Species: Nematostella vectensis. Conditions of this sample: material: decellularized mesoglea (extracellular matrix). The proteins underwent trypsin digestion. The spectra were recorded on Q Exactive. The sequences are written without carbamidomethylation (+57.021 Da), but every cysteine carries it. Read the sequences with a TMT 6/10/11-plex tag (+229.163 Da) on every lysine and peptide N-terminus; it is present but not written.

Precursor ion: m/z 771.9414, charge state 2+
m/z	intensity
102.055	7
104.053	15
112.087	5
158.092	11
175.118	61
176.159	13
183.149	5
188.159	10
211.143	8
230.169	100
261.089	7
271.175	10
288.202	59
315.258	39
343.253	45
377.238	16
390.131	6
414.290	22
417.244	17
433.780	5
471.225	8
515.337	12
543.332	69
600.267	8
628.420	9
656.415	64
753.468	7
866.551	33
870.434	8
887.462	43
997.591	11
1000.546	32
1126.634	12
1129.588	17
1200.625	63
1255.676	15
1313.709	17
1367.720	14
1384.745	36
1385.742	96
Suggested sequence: IAELPLMEELR
How sure: 0.99
Alternatives: nothing close
Mods: only the fixed ones
Elemental formula: C66[13C]4H120N15[15N]O20S
Intensity explained: 80%
Backbone bonds with an ion: 10 of 10
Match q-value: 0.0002
Taxon: Nematostella vectensis
Neutral mass: 1541.868 Da
Order not fixed by the main ion series: none
Identified fragments:
mz,ion
175.118,y1
288.202,y2
417.244,y3
887.462,y7
1000.546,y8
1129.588,y9
1200.625,y10
343.253,b1
414.290,b2
543.332,b3
656.415,b4
753.468,b5
866.551,b6
997.591,b7
1126.634,b8
1255.676,b9
158.092,y1-NH3
271.175,y2-NH3
870.434,y7-NH3
315.258,a1
515.337,a3
628.420,a4
183.149,int. LP-CO
211.143,int. LP
261.089,int. ME
390.131,int. MEE
471.225,int. PLME
600.267,int. PLMEE
102.055,imm E
104.053,imm M
112.087,imm R-NH3
230.169,tag ion